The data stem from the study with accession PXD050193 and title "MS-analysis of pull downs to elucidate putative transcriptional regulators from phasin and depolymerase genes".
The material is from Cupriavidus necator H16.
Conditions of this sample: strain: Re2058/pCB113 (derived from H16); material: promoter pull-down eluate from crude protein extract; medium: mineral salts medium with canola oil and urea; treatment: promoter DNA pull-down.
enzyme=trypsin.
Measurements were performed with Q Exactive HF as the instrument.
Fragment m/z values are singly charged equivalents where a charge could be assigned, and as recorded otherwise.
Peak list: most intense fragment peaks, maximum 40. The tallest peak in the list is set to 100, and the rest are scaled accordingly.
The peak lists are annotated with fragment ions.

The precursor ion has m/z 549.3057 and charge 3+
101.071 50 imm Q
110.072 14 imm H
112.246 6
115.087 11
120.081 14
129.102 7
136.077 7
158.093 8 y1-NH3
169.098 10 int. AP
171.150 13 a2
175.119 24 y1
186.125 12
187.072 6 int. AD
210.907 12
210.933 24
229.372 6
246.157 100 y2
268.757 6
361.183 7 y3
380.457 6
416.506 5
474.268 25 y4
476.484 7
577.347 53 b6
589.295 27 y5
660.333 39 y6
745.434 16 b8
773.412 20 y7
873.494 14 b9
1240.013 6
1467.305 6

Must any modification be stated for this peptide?
Modifications to report: none.

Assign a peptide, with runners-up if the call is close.
VVIHGAPAQLADLDAR, probability 99%

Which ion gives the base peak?
m/z 246.157 is assigned as y2, that is, the last 2 residues (AR), charge 1+.

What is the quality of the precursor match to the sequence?
Calculated m/z 549.3055 implies an error of +0.3 ppm.

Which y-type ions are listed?
y1, y2, y3, y4, y5, y6 and y7.